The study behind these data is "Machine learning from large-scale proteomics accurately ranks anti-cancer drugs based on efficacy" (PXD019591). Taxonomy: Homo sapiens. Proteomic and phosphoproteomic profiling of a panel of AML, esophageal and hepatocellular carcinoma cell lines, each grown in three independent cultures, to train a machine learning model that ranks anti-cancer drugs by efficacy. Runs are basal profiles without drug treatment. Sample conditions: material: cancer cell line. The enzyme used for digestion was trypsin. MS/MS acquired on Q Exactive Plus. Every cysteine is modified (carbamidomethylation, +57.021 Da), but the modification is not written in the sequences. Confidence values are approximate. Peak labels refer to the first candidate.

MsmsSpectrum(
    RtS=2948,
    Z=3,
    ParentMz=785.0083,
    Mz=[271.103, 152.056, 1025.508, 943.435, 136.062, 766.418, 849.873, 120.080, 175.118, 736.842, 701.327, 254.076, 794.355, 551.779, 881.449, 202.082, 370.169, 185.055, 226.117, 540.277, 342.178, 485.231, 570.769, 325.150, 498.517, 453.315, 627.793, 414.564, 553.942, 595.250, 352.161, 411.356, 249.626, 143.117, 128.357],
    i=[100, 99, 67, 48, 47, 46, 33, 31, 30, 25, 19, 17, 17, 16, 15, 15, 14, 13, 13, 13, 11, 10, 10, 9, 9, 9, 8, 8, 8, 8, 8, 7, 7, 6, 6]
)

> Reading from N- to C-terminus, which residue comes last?
Arginine, i.e. R.

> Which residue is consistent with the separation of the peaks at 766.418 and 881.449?
Delta = 115.031; match: aspartate (D) (residue mass 115.027).

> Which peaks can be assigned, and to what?
y1 at 175.118 | y6 at 766.418 | y7 at 881.449 | y9 at 1025.508 | y10 2+ at 570.769 | y11 2+ at 627.793 | y12 2+ at 701.327 | y13 2+ at 736.842 | y14 2+ at 794.355 | y17 2+ at 943.435 | b2 at 202.082 | y15-NH3 2+ at 849.873 | b2-NH3 at 185.055 | b3-H3PO4 at 271.103 | b4-H3PO4 at 370.169 | b6-H3PO4 at 540.277 | imm(F) at 120.080

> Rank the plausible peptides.
SNS(+79.97)VGIQDAFNDGSDSTFQKR
Reliability: high
Close rivals: n/a

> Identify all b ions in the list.
b2.